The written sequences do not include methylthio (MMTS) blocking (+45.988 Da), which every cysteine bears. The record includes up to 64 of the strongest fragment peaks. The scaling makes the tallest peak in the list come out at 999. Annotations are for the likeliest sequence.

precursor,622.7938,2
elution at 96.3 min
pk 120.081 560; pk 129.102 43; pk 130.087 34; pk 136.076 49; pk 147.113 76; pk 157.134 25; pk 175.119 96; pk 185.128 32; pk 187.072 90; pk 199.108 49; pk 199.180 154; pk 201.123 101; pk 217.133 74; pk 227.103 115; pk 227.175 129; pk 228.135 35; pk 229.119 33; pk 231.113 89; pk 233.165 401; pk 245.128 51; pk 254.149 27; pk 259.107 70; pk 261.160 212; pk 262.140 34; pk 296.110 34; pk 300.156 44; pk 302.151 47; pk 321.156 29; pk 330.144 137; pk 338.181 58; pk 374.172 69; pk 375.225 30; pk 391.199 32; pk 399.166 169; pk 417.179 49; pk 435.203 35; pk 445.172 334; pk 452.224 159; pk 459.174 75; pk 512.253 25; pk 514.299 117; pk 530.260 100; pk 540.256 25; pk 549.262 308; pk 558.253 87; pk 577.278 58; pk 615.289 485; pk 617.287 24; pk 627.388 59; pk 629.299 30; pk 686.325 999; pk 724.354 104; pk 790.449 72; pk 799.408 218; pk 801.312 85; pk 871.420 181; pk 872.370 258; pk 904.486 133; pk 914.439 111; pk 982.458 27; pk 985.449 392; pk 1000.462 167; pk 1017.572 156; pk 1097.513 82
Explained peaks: 147.11 (y1 +K) | 262.14 (y2 +D) | 375.23 (y3 +L) | 577.28 (y5 +SD) | 724.35 (y6 +F) | 871.42 (y7 +F) | 1000.46 (y8 +E) | 1097.51 (y9 +P) | 549.26 (y9^2+) | 245.13 (b2 +FP) | 374.17 (b3 +E) | 129.10 (y1-H2O) | 130.09 (y1-NH3) | 982.46 (y8-H2O) | 540.26 (y9-H2O^2+) | 217.13 (a2) | 120.08 (F immonium)
Hits:
1. FPEFFSDLDK (0.99)
Elemental formula: C60H81N11O18
Calculated monoisotopic mass: 1243.5761 Da
Precursor mass error: -2.5 ppm
Intensity explained: 23%
Backbone bonds with an ion: 8 of 9
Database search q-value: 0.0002
Precursor neutral mass: 1243.573 Da
Looks chimeric with: ILLNYLPLER (2+), giving 175.12 (y1) | 227.18 (b2) | 514.30 (y4) | 790.45 (y6) | 904.49 (y7) | 1017.57 (y8)

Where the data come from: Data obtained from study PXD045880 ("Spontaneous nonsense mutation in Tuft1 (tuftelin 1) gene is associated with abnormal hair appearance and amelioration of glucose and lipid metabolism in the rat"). Sample origin: Rattus norvegicus. Proteins were digested with trypsin. The mass spectrometer used was Orbitrap Exploris 480, with HCD as the fragmentation method.